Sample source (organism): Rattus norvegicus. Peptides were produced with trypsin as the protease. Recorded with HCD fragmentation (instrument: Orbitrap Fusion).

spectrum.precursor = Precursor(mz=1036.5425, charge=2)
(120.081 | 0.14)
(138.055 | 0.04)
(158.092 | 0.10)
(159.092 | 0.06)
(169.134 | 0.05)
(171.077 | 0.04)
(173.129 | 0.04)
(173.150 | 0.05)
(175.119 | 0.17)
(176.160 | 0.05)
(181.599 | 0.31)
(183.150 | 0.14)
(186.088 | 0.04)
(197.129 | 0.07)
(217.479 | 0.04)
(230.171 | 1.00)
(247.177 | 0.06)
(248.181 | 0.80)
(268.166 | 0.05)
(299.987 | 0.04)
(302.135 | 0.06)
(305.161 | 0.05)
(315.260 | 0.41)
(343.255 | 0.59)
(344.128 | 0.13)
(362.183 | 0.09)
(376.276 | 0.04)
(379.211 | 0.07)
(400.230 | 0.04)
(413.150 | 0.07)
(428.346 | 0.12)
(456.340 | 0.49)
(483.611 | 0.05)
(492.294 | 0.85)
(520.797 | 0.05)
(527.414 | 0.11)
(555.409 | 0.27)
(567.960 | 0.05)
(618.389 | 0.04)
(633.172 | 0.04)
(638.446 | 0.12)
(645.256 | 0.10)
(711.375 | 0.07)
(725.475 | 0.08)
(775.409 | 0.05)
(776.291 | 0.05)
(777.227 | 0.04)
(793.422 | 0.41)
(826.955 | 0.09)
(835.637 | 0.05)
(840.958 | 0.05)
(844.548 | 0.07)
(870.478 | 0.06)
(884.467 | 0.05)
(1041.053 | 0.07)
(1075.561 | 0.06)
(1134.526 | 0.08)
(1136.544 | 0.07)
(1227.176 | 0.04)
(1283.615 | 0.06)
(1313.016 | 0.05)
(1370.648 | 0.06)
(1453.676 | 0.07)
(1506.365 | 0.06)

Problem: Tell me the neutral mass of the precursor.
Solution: Result 2071.070 Da; calc: (m/z − 1.00728) × 2.

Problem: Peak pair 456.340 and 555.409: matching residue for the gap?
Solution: Observed 99.069, residue mass 99.068, matched to valine (V).

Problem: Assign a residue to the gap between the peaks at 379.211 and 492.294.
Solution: The distance between the peaks is 113.083, which fits the residue mass of leucine or isoleucine (L/I), 113.084.

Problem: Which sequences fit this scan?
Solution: (+229.16)-IIVM(+15.99)SFPMDSVDIGFR (0.99)

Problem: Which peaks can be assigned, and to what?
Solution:
immonium F 120.081
y1-17 158.092
y1 175.119
whole tag 230.171
internal-DSV 302.135
y2-17 305.161
a1 315.260
b1 343.255
internal-PMD 344.128
y3-17 362.183
y3 379.211
a2 428.346
b2 456.340
y4 492.294
a3 527.414
b3 555.409
b4-64 638.446
internal-PMDSVD 645.256
b5-64 725.475
y7-18 775.409
y7 793.422
y10 1136.544
y11 1283.615
y12 1370.648
y13-64 1453.676

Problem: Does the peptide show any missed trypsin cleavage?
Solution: No missed sites.

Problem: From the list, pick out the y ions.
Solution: y1, y3, y4, y7, y10, y11 and y12.